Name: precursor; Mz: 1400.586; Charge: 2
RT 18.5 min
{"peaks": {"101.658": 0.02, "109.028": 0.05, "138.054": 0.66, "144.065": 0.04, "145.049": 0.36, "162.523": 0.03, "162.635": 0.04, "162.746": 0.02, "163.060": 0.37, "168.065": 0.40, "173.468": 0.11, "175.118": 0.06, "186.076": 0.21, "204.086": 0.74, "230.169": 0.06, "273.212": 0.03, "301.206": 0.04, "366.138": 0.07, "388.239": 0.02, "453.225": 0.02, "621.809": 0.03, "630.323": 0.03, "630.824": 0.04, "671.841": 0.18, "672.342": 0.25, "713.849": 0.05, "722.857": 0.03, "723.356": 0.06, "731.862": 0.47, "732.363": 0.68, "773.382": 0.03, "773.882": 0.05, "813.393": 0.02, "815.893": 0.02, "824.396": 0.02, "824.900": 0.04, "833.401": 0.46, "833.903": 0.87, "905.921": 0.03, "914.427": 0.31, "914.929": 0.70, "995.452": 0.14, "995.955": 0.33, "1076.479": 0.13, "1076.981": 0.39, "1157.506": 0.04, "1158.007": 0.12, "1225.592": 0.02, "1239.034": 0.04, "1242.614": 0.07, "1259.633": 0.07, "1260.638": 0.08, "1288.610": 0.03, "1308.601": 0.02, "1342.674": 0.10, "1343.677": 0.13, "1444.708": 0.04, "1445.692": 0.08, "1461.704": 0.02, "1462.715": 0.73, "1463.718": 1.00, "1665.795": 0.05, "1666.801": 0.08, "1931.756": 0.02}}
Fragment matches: 175.118 = y1 +R; 453.225 = y3 +FM; 301.206 = b1 +[TMT6plex]-A; 388.239 = b2 +S; 273.212 = a1; 138.054 = ox HexNAc fragment; 144.065 = ox HexNAc fragment; 168.065 = ox HexNAc-2H2O; 186.076 = ox HexNAc-H2O; 204.086 = ox HexNAc; 366.138 = ox HexHexNAc; 630.323 = Y0^2; 731.862 = Y1^2; 833.401 = Y2^2; 914.427 = Y3^2; 995.452 = Y4^2; 1076.479 = Y5^2; 1259.633 = Y0; 1462.715 = Y1; 1665.795 = Y2; 230.169 = tag ion; 630.824 = Y0^2 M+1; 732.363 = Y1^2 M+1; 833.903 = Y2^2 M+1; 995.955 = Y4^2 M+1; 1260.638 = Y0 M+1; 1463.718 = Y1 M+1; 1666.801 = Y2 M+1
Best candidate: [TMT6plex]-ASGN[Glycan:HexNAc2Hex7]FTFMR - probable, 90%
Mods: a TMT 6/10/11-plex tag on the N-terminus and an N-glycan of composition HexNAc2Hex7 on N4
Molecular formula: C111[13C]4H183N16[15N]O60S
Intensity explained: 68%
Bonds covered: 4 of 8
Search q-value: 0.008
Protein match: Carboxypeptidase (CTHT_0026440, G0S6J5)
Measured neutral mass: 2799.157 Da

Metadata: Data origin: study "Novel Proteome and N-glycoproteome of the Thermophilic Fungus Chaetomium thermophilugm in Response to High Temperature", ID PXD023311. Sample species: Thermochaetoides thermophila. The sample: strain: CGMCC 3.17990; material: mycelium; medium: CCM medium; time: 3 days growth; temperature: 30, 50 and 55 °C mixed in one TMT set; fraction: 2. The proteins were cleaved with trypsin. Fragmentation was carried out by HCD, with Q Exactive Plus as the instrument.